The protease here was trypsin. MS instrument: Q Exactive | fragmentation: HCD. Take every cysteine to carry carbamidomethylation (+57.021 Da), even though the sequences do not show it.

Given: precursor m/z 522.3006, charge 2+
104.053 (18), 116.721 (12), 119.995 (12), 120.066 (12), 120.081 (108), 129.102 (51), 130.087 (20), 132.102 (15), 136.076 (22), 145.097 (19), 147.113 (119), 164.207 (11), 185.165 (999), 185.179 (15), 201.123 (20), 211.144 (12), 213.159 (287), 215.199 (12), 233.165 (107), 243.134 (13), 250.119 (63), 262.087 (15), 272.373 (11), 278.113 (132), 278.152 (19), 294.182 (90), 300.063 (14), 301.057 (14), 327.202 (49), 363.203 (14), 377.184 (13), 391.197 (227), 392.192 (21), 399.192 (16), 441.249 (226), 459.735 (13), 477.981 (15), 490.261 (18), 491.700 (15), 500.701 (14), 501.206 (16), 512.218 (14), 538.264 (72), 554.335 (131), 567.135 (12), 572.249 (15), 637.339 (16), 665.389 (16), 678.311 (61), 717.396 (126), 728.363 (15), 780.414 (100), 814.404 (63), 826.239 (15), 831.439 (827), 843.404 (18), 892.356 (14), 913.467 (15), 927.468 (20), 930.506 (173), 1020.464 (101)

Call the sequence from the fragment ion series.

The precursor ion at m/z 522.3006 carries charge 2+, so its neutral mass is 1042.587 Da.

Reading the y ions from the C-terminus, with water plus a proton (19.018) as the start:
y1 147.113: +128.095 = K
y2 294.182: +147.069 = F
y3 441.249: +147.067 = F
y4 554.335: +113.086 = L/I
y5 717.396: +163.061 = Y
y6 831.439: +114.043 = N
y7 930.506: +99.067 = V
End of the y ladder to MH+: 113.09 = L/I

From the N-terminus, the b series, with one proton (1.007) as its origin:
b2 213.159: +212.152 = maybe L/I + V; order not shown
b3 327.202: +114.043 = N
b4 490.261: +163.059 = Y

The assignment is LVNYIFFK, and calculation gives its mass as 1042.585 Da. Telling L from I takes more than these masses.

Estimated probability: 0.99
Identified fragments: imm(F) at 120.081 | y1-H2O at 129.102 | y1-NH3 at 130.087 | imm(Y) at 136.076 | y1 at 147.113 | a2 at 185.165 | b2 at 213.159 | internal NY-CO at 250.119 | internal NY at 278.113 | y2 at 294.182 | b3 at 327.202 | internal VNY at 377.184 | internal NYI at 391.197 | y3 at 441.249 | b4 at 490.261 | internal NYIF at 538.264 | y4 at 554.335 | y5 at 717.396 | y6-NH3 at 814.404 | y6 at 831.439 | y7 at 930.506